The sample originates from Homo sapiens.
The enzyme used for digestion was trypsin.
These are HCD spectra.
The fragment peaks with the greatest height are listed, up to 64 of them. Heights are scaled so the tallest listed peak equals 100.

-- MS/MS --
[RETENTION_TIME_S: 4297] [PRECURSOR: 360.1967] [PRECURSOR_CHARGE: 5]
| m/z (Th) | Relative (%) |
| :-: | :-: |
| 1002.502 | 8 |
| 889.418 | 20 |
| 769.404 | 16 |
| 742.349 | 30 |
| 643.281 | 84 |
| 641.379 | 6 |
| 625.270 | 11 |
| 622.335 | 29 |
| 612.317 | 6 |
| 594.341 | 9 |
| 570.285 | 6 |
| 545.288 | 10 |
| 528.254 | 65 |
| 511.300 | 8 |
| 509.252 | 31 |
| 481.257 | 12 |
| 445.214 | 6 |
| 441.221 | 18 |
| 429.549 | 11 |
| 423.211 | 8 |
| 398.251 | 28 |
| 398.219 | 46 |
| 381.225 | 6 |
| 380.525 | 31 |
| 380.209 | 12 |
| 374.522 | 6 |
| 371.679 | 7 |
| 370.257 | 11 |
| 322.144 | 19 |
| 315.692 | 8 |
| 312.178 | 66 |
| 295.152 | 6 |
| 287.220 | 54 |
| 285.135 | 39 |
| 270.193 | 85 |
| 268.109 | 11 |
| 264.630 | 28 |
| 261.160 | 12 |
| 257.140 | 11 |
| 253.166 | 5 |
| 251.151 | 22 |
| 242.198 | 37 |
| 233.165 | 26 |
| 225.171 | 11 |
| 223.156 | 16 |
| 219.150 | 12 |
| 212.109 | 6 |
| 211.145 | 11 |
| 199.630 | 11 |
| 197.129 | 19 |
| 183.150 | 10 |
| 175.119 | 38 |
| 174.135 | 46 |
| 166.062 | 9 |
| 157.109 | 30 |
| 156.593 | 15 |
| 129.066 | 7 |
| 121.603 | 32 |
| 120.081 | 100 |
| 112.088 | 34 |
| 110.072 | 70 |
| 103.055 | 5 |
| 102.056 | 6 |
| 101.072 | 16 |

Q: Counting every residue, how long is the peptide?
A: Its length is 14 residues.

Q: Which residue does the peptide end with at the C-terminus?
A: Arginine, symbol R.

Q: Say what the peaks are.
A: Q immonium (101.072) | E immonium (102.056) | H immonium (110.072) | R-NH3 immonium (112.088) | F immonium (120.081) | y2 2+ (156.593) | y1-H2O (157.109) | y1 (175.119) | b3 2+ (199.630) | y3-H2O 2+ (212.109) | int HL-CO (223.156) | int LF-CO (233.165) | a2 (242.198) | int HL (251.151) | b2-NH3 (253.166) | int FH-CO (257.140) | int LF (261.160) | y4 2+ (264.630) | b2 (270.193) | int FH (285.135) | y2-NH3 (295.152) | y2 (312.178) | y5 2+ (322.144) | a3 (370.257) | y6 2+ (371.679) | y9 3+ (380.525) | b3-NH3 (381.225) | int LFH (398.219) | b3 (398.251) | y3-H2O (423.211) | y10 3+ (429.549) | y3 (441.221) | y7 2+ (445.214) | int LFHL (511.300) | y4 (528.254) | int FHLF (545.288) | y9 2+ (570.285) | y5-H2O (625.270) | b5-NH3 (641.379) | y5 (643.281) | y6 (742.349) | y7 (889.418) | y8 (1002.502)

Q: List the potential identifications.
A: {"RLQLFHLFVDSEHR": "99%"}